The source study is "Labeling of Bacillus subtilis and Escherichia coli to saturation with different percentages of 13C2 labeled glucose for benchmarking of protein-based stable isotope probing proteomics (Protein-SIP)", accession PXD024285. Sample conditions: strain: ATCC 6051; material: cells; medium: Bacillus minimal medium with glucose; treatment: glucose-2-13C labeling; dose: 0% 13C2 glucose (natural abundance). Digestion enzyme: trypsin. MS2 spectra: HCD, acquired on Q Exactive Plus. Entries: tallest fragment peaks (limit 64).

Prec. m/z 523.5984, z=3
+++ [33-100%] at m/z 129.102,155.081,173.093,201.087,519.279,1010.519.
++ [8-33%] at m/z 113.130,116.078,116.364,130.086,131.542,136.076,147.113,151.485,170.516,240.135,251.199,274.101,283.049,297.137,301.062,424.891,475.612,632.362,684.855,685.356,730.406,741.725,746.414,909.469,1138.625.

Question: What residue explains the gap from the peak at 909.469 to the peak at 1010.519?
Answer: The gap comes to 101.050. The residue that fits is threonine (T), residue mass 101.048.

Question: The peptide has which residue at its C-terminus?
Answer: K (lysine).

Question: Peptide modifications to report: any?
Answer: Modifications to report: none.

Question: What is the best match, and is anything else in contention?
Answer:
  AETEKTYNIGDTVK (confidence 99%)

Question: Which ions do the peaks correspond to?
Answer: y1-H2O+ = 129.10, y1-NH3+ = 130.09, Imm-Y = 136.08, y1+ = 147.11, a2+ = 173.09, b2+ = 201.09, int GDT = 274.10, y5+ = 519.28, y6+ = 632.36, y12++ = 684.86, y12++ 13C = 685.36, y7+ = 746.41, y8+ = 909.47, y9+ = 1010.52, y10+ = 1138.63

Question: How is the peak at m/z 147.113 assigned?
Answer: What appears at m/z 147.113 is y1+, namely the last residue (K), charge 1+.

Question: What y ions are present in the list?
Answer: y1, y5, y6, y7, y8, y9, y10 and y12.

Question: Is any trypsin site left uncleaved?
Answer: 1, namely after K5.